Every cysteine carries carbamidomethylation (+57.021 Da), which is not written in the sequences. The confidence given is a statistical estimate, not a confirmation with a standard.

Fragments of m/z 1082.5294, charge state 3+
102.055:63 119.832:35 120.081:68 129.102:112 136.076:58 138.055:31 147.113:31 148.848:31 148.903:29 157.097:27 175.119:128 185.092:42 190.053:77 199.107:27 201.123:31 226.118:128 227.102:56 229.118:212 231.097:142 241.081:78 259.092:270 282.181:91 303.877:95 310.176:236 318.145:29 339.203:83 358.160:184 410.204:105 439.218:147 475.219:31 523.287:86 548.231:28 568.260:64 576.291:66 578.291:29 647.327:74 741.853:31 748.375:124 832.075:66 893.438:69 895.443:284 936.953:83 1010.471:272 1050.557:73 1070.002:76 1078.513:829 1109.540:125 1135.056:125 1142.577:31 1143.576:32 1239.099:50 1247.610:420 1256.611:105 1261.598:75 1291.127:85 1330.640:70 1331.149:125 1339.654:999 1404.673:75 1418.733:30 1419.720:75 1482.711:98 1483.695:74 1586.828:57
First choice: [Gln->pyro-Glu]-QVVEEPSPQLPADRFSPEFVDFTAQCLR
Confidence: 99%
PTMs: cyclisation to pyroglutamate on the N-terminus
Precursor error: +5.1 ppm
Explained intensity: 83%
Bond coverage: 17 of 27
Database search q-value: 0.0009
Fragment annotation: 102.055 -> immonium E | 120.081 -> immonium F | 157.097 -> int PS-28 | 175.119 -> y1 | 185.092 -> int PS | 199.107 -> int EP-28 | 201.123 -> int VE-28 | 226.118 -> int PQ | 227.102 -> int EP | 229.118 -> int VE | 231.097 -> int EE-28 | 241.081 -> int EE-18 | 259.092 -> int EE | 282.181 -> a3 | 310.176 -> b3 | 339.203 -> int PQL | 358.160 -> int VEE | 410.204 -> int PSPQ | 439.218 -> b4 | 523.287 -> int PSPQL | 568.260 -> b5 | 576.291 -> y4 | 647.327 -> y5 | 741.853 -> y12^2 | 748.375 -> y6 | 895.443 -> y7 | 936.953 -> y15^2 | 1010.471 -> y8 | 1070.002 -> y18-17^2 | 1078.513 -> y18^2 | 1109.540 -> y9 | 1135.056 -> y19^2 | 1239.099 -> y21-17^2 | 1247.610 -> y21^2 | 1256.611 -> y10 | 1291.127 -> y22^2 | 1330.640 -> y23-18^2 | 1331.149 -> y23-17^2 | 1339.654 -> y23^2 | 1482.711 -> y12

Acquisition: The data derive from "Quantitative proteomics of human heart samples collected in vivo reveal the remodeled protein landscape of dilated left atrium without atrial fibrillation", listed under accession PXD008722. The sample was taken from Homo sapiens. Sample details: material: right atrium biopsy; clinical group: mitral valve regurgitation; fraction: 8. Digestion protease: trypsin. Instrument used: Q Exactive. Fragmentation used: HCD.